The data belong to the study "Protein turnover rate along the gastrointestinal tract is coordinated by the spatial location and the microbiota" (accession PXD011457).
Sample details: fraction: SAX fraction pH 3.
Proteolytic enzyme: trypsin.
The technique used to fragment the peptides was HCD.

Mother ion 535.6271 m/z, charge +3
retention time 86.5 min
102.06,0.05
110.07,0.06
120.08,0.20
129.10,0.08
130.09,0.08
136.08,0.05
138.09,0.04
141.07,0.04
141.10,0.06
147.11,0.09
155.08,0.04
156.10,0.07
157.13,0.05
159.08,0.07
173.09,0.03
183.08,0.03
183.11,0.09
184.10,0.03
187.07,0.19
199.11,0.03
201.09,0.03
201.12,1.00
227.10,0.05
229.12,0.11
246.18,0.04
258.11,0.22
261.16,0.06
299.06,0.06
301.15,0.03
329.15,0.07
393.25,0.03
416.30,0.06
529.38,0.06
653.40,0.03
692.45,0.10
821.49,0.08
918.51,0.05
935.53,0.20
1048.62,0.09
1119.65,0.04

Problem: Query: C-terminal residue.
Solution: The residue is lysine (K).

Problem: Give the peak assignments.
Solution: E immonium = 102.06, y1-H2O = 129.10, y1-NH3 = 130.09, Y immonium = 136.08, y1 = 147.11, GE-CO internal = 159.08, EA-CO internal = 173.09, EA-H2O internal = 183.08, GE internal = 187.07, EA internal = 201.09, a2 = 201.12, b2 = 229.12, GEA internal = 258.11, GEAA internal = 329.15, y3 = 416.30, y4 = 529.38, y5 = 692.45, y6 = 821.49, y7-NH3 = 918.51, y7 = 935.53, y8 = 1048.62, y9 = 1119.65

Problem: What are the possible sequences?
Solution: DLGEAALNEYLRIK [99%]

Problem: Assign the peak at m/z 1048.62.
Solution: m/z 1048.62 is y8: the last 8 residues (LNEYLRIK), charge 1+.

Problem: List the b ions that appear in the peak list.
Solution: b2.